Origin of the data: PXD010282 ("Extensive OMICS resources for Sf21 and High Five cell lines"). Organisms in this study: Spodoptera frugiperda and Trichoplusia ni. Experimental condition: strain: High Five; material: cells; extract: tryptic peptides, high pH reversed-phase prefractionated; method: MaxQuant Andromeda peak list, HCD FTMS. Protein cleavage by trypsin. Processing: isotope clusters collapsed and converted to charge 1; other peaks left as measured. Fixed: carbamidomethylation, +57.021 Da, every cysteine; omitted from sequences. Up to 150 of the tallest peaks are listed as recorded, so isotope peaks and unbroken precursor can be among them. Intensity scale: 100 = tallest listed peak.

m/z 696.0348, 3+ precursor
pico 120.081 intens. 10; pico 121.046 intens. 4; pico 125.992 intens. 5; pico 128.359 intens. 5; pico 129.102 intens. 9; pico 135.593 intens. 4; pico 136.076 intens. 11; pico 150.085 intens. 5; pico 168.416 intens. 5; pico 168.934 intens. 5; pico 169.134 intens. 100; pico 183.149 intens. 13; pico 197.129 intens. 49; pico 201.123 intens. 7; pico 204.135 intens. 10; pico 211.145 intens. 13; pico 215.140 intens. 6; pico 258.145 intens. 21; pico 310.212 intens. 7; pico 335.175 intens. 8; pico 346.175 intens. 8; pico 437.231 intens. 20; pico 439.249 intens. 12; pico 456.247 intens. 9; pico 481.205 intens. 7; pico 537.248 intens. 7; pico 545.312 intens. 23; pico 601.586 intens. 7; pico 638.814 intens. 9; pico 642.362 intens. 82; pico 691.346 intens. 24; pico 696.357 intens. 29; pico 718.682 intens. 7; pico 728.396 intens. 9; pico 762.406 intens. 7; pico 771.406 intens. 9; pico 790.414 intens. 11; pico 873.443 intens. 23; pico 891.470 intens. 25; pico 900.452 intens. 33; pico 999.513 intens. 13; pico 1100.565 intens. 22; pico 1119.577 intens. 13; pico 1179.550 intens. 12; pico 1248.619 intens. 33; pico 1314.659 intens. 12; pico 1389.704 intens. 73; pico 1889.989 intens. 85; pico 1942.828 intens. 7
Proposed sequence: PVPIVEHDVTVEEPPLMGK
Match confidence: 98%
Modified residues: none; Formula: C94H152N22O29S; Precursor error: +0.5 ppm; Share of listed intensity explained: 57%; Source protein: Serine palmitoyltransferase 1 (LOC113498039, A0A7E5VZE6); Protein positions: 51-69; Precursor neutral mass: 2085.083 Da
Fragment ions:
| m/z | ion |
|---|---|
| 129.102 | y1-H2O |
| 169.134 | a2 |
| 183.149 | int PI-CO |
| 197.129 | b2 |
| 201.123 | int VT |
| 204.135 | y2 |
| 211.145 | int PI |
| 310.212 | int VPI |
| 335.175 | y3 |
| 481.205 | int VEHD |
| 545.312 | y5 |
| 642.362 | y6 |
| 691.346 | int PIVEHD |
| 771.406 | y7 |
| 900.452 | y8 |
| 999.513 | y9 |
| 1100.565 | y10 |
| 1314.659 | y12 |
| 1889.989 | y17 |